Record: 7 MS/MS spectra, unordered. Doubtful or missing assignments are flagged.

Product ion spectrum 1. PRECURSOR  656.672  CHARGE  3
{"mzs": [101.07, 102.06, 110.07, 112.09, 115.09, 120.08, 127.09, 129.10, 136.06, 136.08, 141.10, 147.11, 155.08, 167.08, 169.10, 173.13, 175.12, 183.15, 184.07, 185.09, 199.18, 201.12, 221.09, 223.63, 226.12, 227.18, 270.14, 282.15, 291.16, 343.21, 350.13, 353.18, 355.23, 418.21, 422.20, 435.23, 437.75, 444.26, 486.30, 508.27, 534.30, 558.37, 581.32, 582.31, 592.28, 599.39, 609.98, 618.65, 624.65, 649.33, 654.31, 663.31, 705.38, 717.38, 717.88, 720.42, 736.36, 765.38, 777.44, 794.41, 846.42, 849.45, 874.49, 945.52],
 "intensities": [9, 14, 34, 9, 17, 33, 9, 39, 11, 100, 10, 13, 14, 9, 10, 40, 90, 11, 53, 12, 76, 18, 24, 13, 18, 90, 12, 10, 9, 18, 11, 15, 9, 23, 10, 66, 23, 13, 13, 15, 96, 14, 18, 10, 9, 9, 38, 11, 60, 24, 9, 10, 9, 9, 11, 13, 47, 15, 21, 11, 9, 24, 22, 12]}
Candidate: LLLPPSAS[Phospho]TSALSDVPYR selected as M+1 (prob. 30%) or LLLPPSASTS[Phospho]ALSDVPYR selected as M+1 (prob. 30%) or LLLPPSAST[Phospho]SALSDVPYR selected as M+1 (prob. 15%) or LLLPPS[Phospho]ASTSALSDVPYR selected as M+1 (prob. 15%)
Explained peaks for the first candidate: 112.09 R-NH3 immonium, 136.08 Y immonium, 167.08 internal PS-H2O, 173.13 internal LS-CO, 175.12 y1+, 185.09 internal PS, 199.18 a2+, 201.12 internal LS, 227.18 b2+, 353.18 internal PPSA, 418.21 y3-NH3+, 435.23 y3+, 534.30 y4+, 649.33 y5+, 736.36 y6+, 765.38 y15-H3PO4++, 849.45 y7+

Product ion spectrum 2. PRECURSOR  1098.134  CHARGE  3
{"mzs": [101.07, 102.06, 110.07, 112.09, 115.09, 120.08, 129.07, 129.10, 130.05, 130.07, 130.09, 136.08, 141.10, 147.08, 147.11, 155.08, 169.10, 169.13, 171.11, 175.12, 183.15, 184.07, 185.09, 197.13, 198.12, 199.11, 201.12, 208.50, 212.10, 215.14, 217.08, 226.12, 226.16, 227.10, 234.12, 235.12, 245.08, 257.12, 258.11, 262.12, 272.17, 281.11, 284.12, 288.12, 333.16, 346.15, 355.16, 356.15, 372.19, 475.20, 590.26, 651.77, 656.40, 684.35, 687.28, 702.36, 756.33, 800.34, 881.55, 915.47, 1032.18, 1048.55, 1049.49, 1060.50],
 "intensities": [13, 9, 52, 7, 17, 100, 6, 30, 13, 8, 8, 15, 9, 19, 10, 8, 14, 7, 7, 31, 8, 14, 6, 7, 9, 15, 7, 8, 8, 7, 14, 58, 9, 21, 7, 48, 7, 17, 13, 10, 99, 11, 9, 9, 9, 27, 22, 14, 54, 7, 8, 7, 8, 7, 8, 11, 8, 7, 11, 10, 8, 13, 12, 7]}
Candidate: HPEEPDASEVNDAVMDEIHYGGVPYST[Phospho]PR selected as M+1 (prob. 30%) or HPEEPDASEVNDAVMDEIHYGGVPYS[Phospho]TPR selected as M+1 (prob. 5%)
Explained peaks for the first candidate: 102.06 E immonium, 110.07 H immonium, 112.09 R-NH3 immonium, 136.08 Y immonium, 175.12 y1+, 227.10 y3++, 235.12 b2+, 272.17 y2+, 284.12 internal PDA, 288.12 internal ASE, 346.15 b3-H2O+, 356.15 internal PEE, 475.20 b4-H2O+, 590.26 b5+, 651.77 b12-H2O++, 687.28 b6-H2O+, 702.36 y6-H3PO4+, 800.34 y6+, 915.47 y9-H3PO4+

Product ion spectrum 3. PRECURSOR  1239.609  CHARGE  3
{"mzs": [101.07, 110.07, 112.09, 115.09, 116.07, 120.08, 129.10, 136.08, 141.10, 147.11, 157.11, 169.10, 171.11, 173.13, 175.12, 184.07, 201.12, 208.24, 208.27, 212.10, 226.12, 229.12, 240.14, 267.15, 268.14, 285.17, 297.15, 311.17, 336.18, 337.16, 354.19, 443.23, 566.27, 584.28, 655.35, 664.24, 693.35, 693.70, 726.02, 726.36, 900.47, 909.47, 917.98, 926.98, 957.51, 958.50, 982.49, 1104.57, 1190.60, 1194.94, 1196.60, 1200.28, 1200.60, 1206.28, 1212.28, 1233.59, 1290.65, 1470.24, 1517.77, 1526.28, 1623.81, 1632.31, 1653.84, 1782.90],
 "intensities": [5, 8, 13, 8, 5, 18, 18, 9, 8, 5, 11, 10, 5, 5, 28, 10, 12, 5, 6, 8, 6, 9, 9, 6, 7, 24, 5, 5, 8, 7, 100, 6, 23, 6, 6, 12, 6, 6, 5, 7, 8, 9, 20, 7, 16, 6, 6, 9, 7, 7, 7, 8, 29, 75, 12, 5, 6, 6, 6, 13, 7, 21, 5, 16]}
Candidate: RQS[Phospho]PDLSSSLVRPNVTDEISYWFGPSSGVGLQR selected as M+2 (prob. 90%)
Explained peaks: 101.07 Q immonium, 112.09 R-NH3 immonium, 120.08 F immonium, 136.08 Y immonium, 157.11 y1-H2O+, 171.11 internal GL, 173.13 internal LS-CO, 175.12 y1+, 201.12 internal LS, 212.10 internal PN, 229.12 internal DL, 267.15 b2-H2O+, 268.14 b2-NH3+, 285.17 b2+, 311.17 internal PNV, 354.19 b3-H3PO4+, 566.27 b5-H3PO4+, 664.24 b5+, 900.47 y9+, 909.47 b16++, 917.98 b17-H3PO4++, 957.51 y10+, 982.49 b18-H3PO4++, 1104.57 y11+, 1206.28 precursor-H3PO4+++, 1290.65 y12+, 1517.77 y28-NH3++, 1526.28 y28++, 1623.81 y30-NH3++, 1632.31 y30++, 1653.84 y15+, 1782.90 y16+

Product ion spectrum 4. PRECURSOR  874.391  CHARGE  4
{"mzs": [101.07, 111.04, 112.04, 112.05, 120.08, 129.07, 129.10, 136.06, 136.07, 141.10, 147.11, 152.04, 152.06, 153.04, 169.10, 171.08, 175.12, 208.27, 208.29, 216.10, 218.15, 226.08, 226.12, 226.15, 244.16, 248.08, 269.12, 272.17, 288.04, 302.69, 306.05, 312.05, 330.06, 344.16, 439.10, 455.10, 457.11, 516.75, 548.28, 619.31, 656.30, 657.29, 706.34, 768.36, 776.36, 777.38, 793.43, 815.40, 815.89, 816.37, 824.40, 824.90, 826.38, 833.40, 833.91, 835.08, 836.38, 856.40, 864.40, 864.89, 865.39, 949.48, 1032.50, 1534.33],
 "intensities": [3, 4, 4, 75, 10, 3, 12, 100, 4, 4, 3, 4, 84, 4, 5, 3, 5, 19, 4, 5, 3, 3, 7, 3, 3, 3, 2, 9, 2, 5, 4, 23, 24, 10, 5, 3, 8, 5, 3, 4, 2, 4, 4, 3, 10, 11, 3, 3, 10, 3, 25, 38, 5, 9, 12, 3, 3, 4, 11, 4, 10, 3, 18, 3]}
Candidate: GANTPSQNGAAADSASVAKDPSGPQT[Phospho]PASASASNEAK selected as M+2 (prob. 30%) or GANTPSQN[Deamidated]GAAADSAS[Phospho]VAKDPSGPQTPASASASNEAK selected as M+1 (prob. 30%) or GANTPSQNGAAADSASVAKDPS[Phospho]GPQTPASASASNEAK selected as M+2 (prob. 10%) or GANTPSQNGAAADSAS[Phospho]VAKDPSGPQTPASASASNEAK selected as M+2 (prob. 10%)
Explained peaks for the first candidate: 101.07 a2+, 129.07 b2+, 129.10 y1-H2O+, 147.11 y1+, 218.15 y2+, 226.08 b3-NH3+, 344.16 b4+, 516.75 y11++, 548.28 y5+, 619.31 y6+, 656.30 b7+, 706.34 y7+, 777.38 y8+, 864.40 y9+, 1032.50 y11+

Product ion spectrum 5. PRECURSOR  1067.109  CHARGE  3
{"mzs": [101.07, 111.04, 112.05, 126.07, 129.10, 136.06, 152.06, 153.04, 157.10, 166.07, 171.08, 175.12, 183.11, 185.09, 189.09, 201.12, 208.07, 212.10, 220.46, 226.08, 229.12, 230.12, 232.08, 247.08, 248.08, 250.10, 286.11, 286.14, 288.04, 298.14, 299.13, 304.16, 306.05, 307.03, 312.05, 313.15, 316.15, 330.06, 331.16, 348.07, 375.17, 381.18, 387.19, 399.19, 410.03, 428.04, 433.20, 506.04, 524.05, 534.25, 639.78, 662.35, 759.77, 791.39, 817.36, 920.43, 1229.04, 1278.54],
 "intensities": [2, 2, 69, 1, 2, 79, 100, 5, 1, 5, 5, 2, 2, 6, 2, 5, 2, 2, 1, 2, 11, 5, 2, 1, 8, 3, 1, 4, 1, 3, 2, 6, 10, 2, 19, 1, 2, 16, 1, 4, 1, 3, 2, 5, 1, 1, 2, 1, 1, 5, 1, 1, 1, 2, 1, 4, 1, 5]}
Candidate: LDSTQTTTTTTTTNGNS[Phospho]DGGEDEEKTEER selected as M+1 (prob. 20%) or LDSTQT[Phospho]TTTTTTTNGNSDGGEDEEKTEER selected as M+1 (prob. 10%) or LDSTQTTTTTTTT[Phospho]NGNSDGGEDEEKTEER selected as M+1 (prob. 10%) or LDSTQTT[Phospho]TTTTTTNGNSDGGEDEEKTEER selected as M+1 (prob. 10%)
Explained peaks for the first candidate: 101.07 Q immonium, 175.12 y1+, 201.12 a2+, 229.12 b2+, 298.14 b3-H2O+, 304.16 y2+, 316.15 b3+, 387.19 y6-H2O++, 399.19 b4-H2O+, 433.20 y3+, 534.25 y4+, 639.78 y11++, 662.35 y5+, 791.39 y6+, 920.43 y7+, 1278.54 y11+

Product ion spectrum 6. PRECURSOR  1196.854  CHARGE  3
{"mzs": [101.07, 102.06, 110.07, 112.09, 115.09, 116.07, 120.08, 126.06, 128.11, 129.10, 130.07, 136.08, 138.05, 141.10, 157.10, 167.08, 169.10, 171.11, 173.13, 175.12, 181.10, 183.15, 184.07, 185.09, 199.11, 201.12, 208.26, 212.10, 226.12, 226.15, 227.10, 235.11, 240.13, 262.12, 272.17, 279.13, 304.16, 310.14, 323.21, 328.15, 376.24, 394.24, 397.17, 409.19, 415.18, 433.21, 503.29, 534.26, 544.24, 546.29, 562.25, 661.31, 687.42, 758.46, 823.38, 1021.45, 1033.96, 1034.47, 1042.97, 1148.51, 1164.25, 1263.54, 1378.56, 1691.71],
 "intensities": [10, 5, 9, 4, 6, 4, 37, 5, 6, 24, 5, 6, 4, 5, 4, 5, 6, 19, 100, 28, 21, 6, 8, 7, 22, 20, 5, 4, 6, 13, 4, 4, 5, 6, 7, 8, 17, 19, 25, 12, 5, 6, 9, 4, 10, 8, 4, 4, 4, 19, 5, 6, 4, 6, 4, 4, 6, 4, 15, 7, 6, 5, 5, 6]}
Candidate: TVPTESFFNFFSPPKAPTDDDES[Phospho]TTSDIEER selected as M+2 (prob. 35%) or TVPTESFFNFFSPPKAPTDDDEST[Phospho]TSDIEER selected as M+2 (prob. 25%) or TVPTESFFNFFSPPKAPTDDDESTTS[Phospho]DIEER selected as M+2 (prob. 15%) or TVPTESFFNFFSPPKAPTDDDESTT[Phospho]SDIEER selected as M+2 (prob. 15%)
Explained peaks for the first candidate: 102.06 E immonium, 112.09 R-NH3 immonium, 120.08 F immonium, 141.10 internal AP-CO, 157.10 internal SP-CO, 167.08 internal SP-H2O, 169.10 internal AP, 171.11 internal PT-CO, 173.13 a2+, 175.12 y1+, 181.10 internal PT-H2O, 185.09 internal SP, 199.11 internal PT, 201.12 b2+, 226.15 internal PK, 235.11 internal SF, 262.12 internal FN, 304.16 y2+, 310.14 internal PTE-H2O, 323.21 internal PPK, 328.15 internal PTE, 394.24 internal PPKA, 409.19 internal FFN, 415.18 internal PTES, 433.21 y3+, 546.29 y4+, 562.25 internal PTESF, 661.31 y5+, 1042.97 y19-H3PO4++, 1148.51 y10-H3PO4+, 1263.54 y11-H3PO4+, 1378.56 y12-H3PO4+, 1691.71 y15-H3PO4+

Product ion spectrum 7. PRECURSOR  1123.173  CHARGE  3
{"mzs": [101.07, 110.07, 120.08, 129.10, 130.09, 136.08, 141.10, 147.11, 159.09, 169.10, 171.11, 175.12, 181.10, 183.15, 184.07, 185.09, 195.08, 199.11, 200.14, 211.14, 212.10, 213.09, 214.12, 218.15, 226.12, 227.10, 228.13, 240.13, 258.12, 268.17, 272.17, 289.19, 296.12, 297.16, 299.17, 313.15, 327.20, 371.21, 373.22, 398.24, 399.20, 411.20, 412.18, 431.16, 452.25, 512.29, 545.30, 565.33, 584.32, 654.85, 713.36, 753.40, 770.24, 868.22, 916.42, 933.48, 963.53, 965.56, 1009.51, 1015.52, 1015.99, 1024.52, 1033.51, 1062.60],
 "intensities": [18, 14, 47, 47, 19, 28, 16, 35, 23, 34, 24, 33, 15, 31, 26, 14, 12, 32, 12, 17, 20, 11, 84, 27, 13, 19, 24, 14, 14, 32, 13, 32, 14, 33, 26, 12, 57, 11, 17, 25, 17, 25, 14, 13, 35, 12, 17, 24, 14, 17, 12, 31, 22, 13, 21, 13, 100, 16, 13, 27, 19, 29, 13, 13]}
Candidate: VNLAWEDPAQNPTPES[Phospho]DDEDVPLGMLYAAK selected as M+2 (prob. 65%) or VNLAWEDPAQNPT[Phospho]PESDDEDVPLGMLYAAK selected as M+2 (prob. 25%)
Explained peaks for the first candidate: 101.07 Q immonium, 129.10 y1-H2O+, 130.09 y1-NH3+, 136.08 Y immonium, 147.11 y1+, 159.09 W immonium, 200.14 y2-H2O+, 214.12 b2+, 218.15 y2+, 268.17 internal PLG, 289.19 y3+, 297.16 internal PAQ, 299.17 internal NLA, 313.15 internal NPT, 327.20 b3+, 371.21 internal LAW, 398.24 b4+, 411.20 internal PAQN, 412.18 internal DPAQ, 431.16 internal WED, 452.25 y4+, 512.29 internal PLGML, 565.33 y5+, 584.32 b5+, 713.36 b6+, 753.40 y7+, 916.42 y17-H3PO4++, 963.53 y9+, 1062.60 y10+

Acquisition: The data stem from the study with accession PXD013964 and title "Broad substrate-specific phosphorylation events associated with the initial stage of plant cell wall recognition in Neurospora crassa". Sample origin: Neurospora crassa. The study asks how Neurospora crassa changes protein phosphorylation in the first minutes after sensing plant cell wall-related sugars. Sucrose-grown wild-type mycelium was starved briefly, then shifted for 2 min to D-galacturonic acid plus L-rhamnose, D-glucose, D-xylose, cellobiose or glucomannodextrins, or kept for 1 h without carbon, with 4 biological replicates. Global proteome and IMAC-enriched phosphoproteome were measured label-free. Sample conditions: strain: FGSC 2489; genotype: wild type; medium: Vogel's salts, pre-grown on 2% sucrose; treatment: D-galacturonic acid + L-rhamnose; dose: 1 mM each; time: 2 minute; extract: IMAC phosphopeptide enrichment. Protein cleavage by trypsin. Tandem mass spectra were obtained on Q Exactive.